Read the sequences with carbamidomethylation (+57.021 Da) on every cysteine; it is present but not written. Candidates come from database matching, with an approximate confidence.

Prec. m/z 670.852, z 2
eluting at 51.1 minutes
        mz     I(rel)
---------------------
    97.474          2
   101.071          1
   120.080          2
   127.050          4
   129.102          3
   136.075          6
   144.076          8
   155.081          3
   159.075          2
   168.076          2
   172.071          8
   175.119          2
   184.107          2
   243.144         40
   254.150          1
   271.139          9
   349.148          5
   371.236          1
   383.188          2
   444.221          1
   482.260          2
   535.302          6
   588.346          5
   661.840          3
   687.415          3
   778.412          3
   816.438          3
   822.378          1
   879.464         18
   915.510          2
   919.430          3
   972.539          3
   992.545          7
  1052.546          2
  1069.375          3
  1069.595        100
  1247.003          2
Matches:
- QGYITTNQFLR [probable, 90%]
Mods: none | Calculated mass: 1339.6884 Da | Bonds covered: 4 of 10 | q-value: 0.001 | Neutral mass: 1339.689 Da | Order not shown by the fragments: Q1-Y3, T6-L10
Interpreted peaks:
| m/z | ion |
|---|---|
| 175.119 | y(1) |
| 778.412 | y(6) |
| 879.464 | y(7) |
| 992.545 | y(8) |
| 349.148 | b(3) |
| 168.076 | b(2)-H2O |
| 444.221 | b(4)-H2O |
| 101.071 | a(1) |
| 661.840 | prec-H2O^2 |
| 120.080 | Imm-F |
| 136.075 | Imm-Y |

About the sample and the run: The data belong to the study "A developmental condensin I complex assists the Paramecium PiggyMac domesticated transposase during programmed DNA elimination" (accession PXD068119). The analysed material came from Paramecium tetraurelia. Protein cleavage by trypsin. Spectrometer: timsTOF Pro 2.